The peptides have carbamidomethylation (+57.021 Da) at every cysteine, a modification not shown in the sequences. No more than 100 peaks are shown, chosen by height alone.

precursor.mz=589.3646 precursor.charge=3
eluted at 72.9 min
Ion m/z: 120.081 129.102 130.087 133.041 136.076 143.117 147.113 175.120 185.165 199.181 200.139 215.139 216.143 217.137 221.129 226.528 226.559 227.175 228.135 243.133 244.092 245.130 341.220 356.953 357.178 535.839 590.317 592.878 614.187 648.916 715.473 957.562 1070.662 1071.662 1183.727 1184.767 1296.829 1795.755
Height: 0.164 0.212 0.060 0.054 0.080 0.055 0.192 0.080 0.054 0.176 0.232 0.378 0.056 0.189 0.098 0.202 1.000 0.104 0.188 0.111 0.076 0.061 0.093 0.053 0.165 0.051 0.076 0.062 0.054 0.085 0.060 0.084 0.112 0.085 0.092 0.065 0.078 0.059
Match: LENIIILQNKVDLIK [firm]
PTMs: none
Theoretical neutral mass: 1765.0713 Da
Matched intensity: 38%
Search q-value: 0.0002
Observed mass: 1765.072 Da
Order not shown by the fragments: L1-E2, Q8-N9, K10-I14
Assignments:
147.113	y1
715.473	y6
957.562	y8
1070.662	y9
535.839	y9++
1183.727	y10
1296.829	y11
648.916	y11++
243.133	b2
357.178	b3
129.102	y1-H2O
130.087	y1-NH3
215.139	a2
341.220	internal NII
216.143	a2 13C
1071.662	y9 13C

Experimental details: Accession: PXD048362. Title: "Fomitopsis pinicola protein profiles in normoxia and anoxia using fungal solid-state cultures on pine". Sampled organism(s): Fomitopsis pinicola. Peptides were generated by digestion with trypsin. Mass spectrometer used: Orbitrap Exploris 480.